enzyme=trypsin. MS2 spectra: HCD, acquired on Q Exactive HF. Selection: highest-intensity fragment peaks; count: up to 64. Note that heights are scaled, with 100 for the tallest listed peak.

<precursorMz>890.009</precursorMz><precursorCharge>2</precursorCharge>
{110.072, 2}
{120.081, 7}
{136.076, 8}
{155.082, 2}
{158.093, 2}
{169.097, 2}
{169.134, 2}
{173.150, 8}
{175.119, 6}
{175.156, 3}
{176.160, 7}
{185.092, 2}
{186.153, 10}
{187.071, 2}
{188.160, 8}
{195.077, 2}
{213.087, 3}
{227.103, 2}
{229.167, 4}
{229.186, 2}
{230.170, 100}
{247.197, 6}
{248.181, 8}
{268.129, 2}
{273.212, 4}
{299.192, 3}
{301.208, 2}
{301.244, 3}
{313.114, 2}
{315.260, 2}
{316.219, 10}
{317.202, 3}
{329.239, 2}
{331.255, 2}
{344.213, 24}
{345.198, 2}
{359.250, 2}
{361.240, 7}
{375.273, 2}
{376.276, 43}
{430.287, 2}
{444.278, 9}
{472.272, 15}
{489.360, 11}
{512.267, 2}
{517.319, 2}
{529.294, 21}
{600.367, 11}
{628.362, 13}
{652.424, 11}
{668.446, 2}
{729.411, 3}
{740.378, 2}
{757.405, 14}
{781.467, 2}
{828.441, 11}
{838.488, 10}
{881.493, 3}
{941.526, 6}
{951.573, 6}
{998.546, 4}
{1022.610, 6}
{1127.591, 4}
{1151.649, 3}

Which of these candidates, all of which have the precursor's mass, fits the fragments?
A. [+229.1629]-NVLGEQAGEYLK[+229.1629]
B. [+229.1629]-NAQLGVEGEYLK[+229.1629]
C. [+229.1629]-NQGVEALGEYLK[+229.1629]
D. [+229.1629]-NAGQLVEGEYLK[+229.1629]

Which one? C, [+229.1629]-NQGVEALGEYLK[+229.1629].

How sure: 99%
Labelled peaks: Imm-Y = 136.076, int GE = 187.071, tag ion = 230.170, a1 = 316.219, b1 = 344.213, y1-NH3 = 359.250, y1 = 376.276, a2 = 444.278, b2 = 472.272, y2 = 489.360, b3-NH3 = 512.267, b3 = 529.294, a4 = 600.367, b4 = 628.362, y3 = 652.424, a5 = 729.411, b5-NH3 = 740.378, b5 = 757.405, y4 = 781.467, b6 = 828.441, y5 = 838.488, parent-NH3(2+) = 881.493, b7 = 941.526, y6 = 951.573, b8 = 998.546, y7 = 1022.610, b9 = 1127.591, y8 = 1151.649